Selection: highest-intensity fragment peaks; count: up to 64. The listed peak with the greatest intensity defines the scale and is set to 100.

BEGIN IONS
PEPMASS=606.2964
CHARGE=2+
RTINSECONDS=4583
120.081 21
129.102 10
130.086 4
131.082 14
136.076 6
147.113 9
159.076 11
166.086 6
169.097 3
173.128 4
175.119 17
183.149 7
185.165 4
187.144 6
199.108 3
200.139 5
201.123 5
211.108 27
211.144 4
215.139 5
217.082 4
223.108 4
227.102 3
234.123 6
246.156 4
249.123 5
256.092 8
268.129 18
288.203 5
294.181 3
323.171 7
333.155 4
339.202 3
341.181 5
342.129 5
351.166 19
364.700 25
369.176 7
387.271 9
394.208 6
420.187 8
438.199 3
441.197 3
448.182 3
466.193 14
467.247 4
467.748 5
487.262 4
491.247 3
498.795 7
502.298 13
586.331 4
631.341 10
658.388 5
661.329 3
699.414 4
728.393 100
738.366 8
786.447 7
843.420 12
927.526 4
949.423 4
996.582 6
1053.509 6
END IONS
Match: SASDLSEDLFK (confidence 90%)
Modified residues: none | Explained intensity: 15% | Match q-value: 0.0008 | Protein: RNA polymerase-associated protein RTF1 homolog (RTF1, Q92541) | Protein positions: 650-660 | Species: Homo sapiens | Residues the ladder does not order: S1-A2, S3-L5, S6-L9
Fragment matches:
  147.113 y1 +K
  294.181 y2 +F
  738.366 y6
  1053.509 y9 +SDL
  159.076 b2 +SA
  129.102 y1-H2O
  130.086 y1-NH3
  131.082 a2
  120.081 immonium F

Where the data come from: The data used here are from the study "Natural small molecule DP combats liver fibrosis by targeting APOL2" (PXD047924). The biological source of the sample is Homo sapiens. Sample conditions: strain: LX-2; material: hepatic stellate cell lysate (in vitro labeling); comparison: 10 µM DP-PT probe versus 10 µM DP-PT probe plus 50 µM DP. Digestion enzyme: trypsin. Which instrument and fragmentation? Q Exactive and HCD.